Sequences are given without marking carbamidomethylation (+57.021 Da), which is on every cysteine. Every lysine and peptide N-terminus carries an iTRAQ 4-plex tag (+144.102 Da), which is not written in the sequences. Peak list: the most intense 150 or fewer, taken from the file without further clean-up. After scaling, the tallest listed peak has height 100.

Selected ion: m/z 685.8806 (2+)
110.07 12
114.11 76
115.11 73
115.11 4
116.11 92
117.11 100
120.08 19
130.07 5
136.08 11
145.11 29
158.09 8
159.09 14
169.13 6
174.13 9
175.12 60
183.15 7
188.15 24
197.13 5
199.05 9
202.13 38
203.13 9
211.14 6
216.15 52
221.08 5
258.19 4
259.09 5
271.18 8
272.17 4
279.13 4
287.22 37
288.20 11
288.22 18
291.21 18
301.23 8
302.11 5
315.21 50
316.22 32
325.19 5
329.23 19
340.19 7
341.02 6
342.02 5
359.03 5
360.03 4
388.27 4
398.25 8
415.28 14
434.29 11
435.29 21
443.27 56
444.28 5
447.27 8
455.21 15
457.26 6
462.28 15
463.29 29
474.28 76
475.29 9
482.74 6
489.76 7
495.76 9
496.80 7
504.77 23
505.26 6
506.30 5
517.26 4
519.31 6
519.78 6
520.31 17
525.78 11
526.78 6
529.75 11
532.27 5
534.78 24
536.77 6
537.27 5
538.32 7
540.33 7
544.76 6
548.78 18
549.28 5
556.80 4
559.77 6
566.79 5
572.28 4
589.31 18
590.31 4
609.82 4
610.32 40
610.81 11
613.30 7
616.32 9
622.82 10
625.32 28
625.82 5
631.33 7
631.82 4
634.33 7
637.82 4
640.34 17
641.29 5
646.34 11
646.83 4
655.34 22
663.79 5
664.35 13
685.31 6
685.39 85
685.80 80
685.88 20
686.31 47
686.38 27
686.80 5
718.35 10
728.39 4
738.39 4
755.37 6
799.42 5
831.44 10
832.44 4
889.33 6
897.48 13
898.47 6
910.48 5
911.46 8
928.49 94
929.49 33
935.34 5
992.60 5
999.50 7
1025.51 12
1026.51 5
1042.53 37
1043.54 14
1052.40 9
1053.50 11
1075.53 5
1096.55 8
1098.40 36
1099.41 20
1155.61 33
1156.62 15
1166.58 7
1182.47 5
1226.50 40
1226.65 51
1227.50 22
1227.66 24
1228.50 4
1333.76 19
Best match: ALNPLEDWLR, secure, 99%
Molecular formula: C60[13C]3H99N16[15N]O17
Matched intensity: 45%
Bonds covered: 9 of 9
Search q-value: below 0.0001
Protein: Valine--tRNA ligase (Vars1, Q9Z1Q9)
Residues: 138-147
Species: Mus musculus
Order not shown by the fragments: none
Peaks accounted for: 114.11 is reporter; 115.11 is reporter; 115.11 is reporter; 116.11 is reporter; 117.11 is reporter; 145.11 is tag ion; 158.09 is y1-NH3; 159.09 is W immonium; 175.12 is y1; 188.15 is a1; 216.15 is b1; 271.18 is y2-NH3; 288.20 is y2; 301.23 is a2; 325.19 is internal-LNP; 329.23 is b2; 340.19 is internal-PLE; 415.28 is a3; 443.27 is b3; 444.28 is b3 13C; 455.21 is internal-PLED; 457.26 is y3-NH3; 474.28 is y3; 475.29 is y3 13C; 540.33 is b4; 572.28 is y4-NH3; 589.31 is y4; 590.31 is y4 13C; 641.29 is internal-PLEDW; 685.88 is precursor++; 686.38 is precursor++ 13C; 718.35 is y5; 831.44 is y6; 832.44 is y6 13C; 897.48 is b7; 910.48 is y7-H2O; 911.46 is y7-NH3; 928.49 is y7; 929.49 is y7 13C; 1025.51 is y8-NH3; 1026.51 is y8-NH3 13C; 1042.53 is y8; 1043.54 is y8 13C; 1155.61 is y9; 1156.62 is y9 13C

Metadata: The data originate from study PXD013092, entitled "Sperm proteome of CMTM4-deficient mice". The specimen is from Mus musculus. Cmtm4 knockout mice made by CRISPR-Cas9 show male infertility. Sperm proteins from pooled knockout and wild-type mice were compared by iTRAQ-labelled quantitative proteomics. The peptides come from proteins digested with trypsin. Mass spectrometer: Q Exactive.